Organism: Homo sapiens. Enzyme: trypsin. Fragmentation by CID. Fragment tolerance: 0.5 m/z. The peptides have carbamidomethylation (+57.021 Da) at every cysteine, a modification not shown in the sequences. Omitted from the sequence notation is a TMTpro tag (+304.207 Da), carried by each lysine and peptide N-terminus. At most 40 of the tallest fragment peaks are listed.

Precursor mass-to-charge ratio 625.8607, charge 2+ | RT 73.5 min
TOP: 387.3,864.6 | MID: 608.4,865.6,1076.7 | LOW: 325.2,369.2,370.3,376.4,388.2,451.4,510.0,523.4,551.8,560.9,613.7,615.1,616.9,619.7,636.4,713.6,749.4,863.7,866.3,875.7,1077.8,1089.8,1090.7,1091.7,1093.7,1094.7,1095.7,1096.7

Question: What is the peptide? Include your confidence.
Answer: AFLLDPDR
Confidence in the match: secure
Alternative assignments: none in contention

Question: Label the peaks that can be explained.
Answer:
370.3 → y3-NH3
376.4 → b1
387.3 → y3
388.2 → y3+i
523.4 → b2
608.4 → a3
636.4 → b3
864.6 → b5
865.6 → b5+i
875.7 → y7
1076.7 → b7
1077.8 → b7+i

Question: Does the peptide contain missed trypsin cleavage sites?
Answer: None.

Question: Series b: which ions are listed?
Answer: b1, b2, b3, b5 and b7.

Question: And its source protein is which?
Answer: Protein HGH1 homolog (HGH1, Q9BTY7), residues 191 to 198.

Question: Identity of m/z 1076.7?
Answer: That's b7 at m/z 1076.7, in other words the first 7 residues (AFLLDPD), charge 1+.